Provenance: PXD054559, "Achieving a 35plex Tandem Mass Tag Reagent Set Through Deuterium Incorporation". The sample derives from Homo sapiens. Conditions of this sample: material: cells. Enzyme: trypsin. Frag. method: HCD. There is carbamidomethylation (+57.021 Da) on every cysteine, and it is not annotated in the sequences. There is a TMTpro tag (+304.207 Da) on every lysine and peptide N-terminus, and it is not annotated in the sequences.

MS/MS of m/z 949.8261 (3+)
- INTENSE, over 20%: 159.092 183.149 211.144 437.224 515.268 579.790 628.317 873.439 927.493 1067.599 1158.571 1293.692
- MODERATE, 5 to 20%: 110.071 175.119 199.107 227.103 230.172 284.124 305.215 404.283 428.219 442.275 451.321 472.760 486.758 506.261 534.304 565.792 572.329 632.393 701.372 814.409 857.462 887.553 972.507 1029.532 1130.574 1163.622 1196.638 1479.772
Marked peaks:
  110.071 imm H
  159.092 imm W
  175.119 y1
  183.149 int PL-CO
  199.107 int EP-CO
  211.144 int PL
  227.103 int EP
  284.124 int GEP
  305.215 tag ion
  428.219 b6-H2O(2+)
  437.224 b6(2+)
  442.275 b1
  486.758 b7(2+)
  506.261 b8-H2O(2+)
  515.268 b8(2+)
  534.304 y9(2+)
  572.329 y4
  579.790 b9(2+)
  628.317 b10(2+)
  701.372 y5
  857.462 y7
  873.439 b6
  972.507 b7
  1029.532 b8
  1067.599 y9
  1130.574 a9
  1158.571 b9
  1196.638 y10
  1293.692 y11
  1479.772 y12
Potential peptides: {"HGGTTDVGEPLWPEPLGVEHFLR": "90%"}
Molecular formula: C124[13C]7H196N32[15N]2O37
Backbone bonds with an ion: 14 of 22
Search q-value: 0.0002
Precursor neutral mass: 2846.456 Da